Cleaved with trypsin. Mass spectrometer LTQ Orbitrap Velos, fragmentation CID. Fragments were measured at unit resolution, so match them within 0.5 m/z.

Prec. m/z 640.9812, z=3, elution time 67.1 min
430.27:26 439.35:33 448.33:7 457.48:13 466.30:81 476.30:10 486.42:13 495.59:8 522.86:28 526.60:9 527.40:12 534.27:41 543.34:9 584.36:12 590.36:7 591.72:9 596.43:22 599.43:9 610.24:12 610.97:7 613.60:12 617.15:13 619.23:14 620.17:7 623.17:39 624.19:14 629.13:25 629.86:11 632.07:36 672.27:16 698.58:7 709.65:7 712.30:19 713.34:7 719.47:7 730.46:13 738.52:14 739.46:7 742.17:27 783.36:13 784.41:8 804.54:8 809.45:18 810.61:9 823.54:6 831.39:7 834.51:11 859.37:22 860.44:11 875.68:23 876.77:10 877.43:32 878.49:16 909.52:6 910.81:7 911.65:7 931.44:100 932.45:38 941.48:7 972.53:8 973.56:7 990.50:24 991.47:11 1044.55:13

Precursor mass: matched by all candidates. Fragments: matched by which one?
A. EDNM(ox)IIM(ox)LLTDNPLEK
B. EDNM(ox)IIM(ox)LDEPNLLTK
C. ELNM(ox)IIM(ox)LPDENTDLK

Candidate C.

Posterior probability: 0.99
Ion assignments: y4 at 476.30, y5 +N at 590.36, y6 +E at 719.47, y7 +D at 834.51, y8 +P at 931.44, y8²⁺ at 466.30, y9 +L at 1044.55, y9²⁺ at 522.86, y10²⁺ +M(ox) at 596.43, y12²⁺ +II at 709.65, y13²⁺ +M(ox) at 783.36, b5 at 617.15, b6 +I at 730.46, b7 +M(ox) at 877.43, b7²⁺ at 439.35, b8 +L at 990.50, b6-H2O at 712.30, b7-H2O at 859.37, b8-H2O at 972.53, b7-H2O 13C at 860.44, b7 13C at 878.49, y8 13C at 932.45, b8 13C at 991.47